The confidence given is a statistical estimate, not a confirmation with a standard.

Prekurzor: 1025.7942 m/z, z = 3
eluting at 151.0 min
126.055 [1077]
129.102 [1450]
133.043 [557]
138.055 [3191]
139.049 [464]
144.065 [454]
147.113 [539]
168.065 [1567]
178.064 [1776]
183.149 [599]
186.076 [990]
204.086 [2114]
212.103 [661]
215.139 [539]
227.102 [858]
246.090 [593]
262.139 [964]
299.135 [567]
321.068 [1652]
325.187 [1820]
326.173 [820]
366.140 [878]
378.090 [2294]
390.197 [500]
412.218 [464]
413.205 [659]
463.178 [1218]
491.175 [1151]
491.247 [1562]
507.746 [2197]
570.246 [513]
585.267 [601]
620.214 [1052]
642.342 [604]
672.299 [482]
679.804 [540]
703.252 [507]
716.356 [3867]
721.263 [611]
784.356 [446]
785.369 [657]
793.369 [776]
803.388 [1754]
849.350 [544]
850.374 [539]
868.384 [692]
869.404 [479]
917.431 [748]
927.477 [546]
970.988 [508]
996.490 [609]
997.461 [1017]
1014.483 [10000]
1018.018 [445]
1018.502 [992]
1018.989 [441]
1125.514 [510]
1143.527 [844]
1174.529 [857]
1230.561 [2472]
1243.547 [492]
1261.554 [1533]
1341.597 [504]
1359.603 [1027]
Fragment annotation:
* 1014.483 = y9
* 716.356 = y6
* 1230.561 = y11
* 378.090 = b3
* 507.746 = y9^2
* 325.187 = internal PLN
* 803.388 = y7
* 321.068 = b2
* 491.247 = y4
* 1261.554 = b11
* 129.102 = y1-18
* 463.178 = a4
* 491.175 = b4
* 620.214 = b5
* 1359.603 = y12
* 997.461 = y9-17
* 262.139 = y2
* 227.102 = internal PE
* 1174.529 = b10
* 1143.527 = y10
* 326.173 = internal PEV
* 793.369 = b14^2
* 917.431 = y8
* 212.103 = internal PN
* 413.205 = internal PEVS
* 721.263 = b6
* 585.267 = internal PLNME
* 246.090 = internal NM
* 299.135 = internal PNS
* 133.043 = a1
* 849.350 = b7
* 679.804 = b12^2
* 147.113 = y1
* 850.374 = b15-17^2
* 1125.514 = y10-18
* 703.252 = b6-18
* 390.197 = y3
* 1243.547 = b11-18
* 672.299 = internal PLNMES
* 412.218 = internal SPLN
Likeliest peptide: C(cam)C(cam)GLETKPEVSPLNMESEPNSPQTQDK
Match confidence: 99%
Mods: carbamidomethylation on C1 and carbamidomethylation on C2
Precursor error: -0.8 ppm
Bonds covered: 21 of 26
Protein: Sperm mitochondrial-associated cysteine-rich protein (SMCP, P49901)
Residues: 71-97
Observed mass: 3074.361 Da

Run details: This one is from Homo sapiens. Sample conditions: material: ejaculated spermatozoa. For digestion, trypsin was used. Fragmentation type: HCD.